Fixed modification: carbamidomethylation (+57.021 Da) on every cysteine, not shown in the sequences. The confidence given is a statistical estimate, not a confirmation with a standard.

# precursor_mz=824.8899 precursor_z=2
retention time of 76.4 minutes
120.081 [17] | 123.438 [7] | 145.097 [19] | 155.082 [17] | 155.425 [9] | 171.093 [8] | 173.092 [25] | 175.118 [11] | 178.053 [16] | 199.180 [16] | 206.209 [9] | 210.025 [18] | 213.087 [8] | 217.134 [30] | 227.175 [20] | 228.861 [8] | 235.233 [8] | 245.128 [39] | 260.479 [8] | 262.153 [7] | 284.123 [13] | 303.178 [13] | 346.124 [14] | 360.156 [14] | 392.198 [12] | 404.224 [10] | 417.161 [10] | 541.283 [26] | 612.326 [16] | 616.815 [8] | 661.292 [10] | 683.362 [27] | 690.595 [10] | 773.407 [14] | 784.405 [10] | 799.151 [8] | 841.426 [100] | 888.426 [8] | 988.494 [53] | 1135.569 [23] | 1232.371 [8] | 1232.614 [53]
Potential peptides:
#1 ATEDPFFGTAAHTQR: 99%
Chemical formula: C72H105N21O24
Monoisotopic mass: 1647.7641 Da
Precursor mass error: +0.7 ppm
Intensity explained: 75%
Bonds covered: 12 of 14
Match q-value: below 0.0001
Source protein: Uncharacterized protein (LtaPh_1612200, A0A640KCQ4)
Labelled peaks:
ion	m/z
y1	175.12
y2	303.18
y3	404.22
y4	541.28
y5	612.33
y6	683.36
y7	784.41
y8	841.43
y9	988.49
y10	1135.57
y11	1232.61
y11^2	616.82
b2	173.09
b4	417.16
b2-H2O	155.08
b3-H2O	284.12
a2	145.10
internal-DP	213.09
internal-PF-CO	217.13
internal-PF	245.13
internal-TED	346.12
internal-DPF	360.16
internal-PFF	392.20
imm(F)	120.08

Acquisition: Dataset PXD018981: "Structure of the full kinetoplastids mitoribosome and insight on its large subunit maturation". Organisms in this study: Leishmania tarentolae and Trypanosoma cruzi cruzi. The digest was prepared with trypsin. Data were collected on Q Exactive.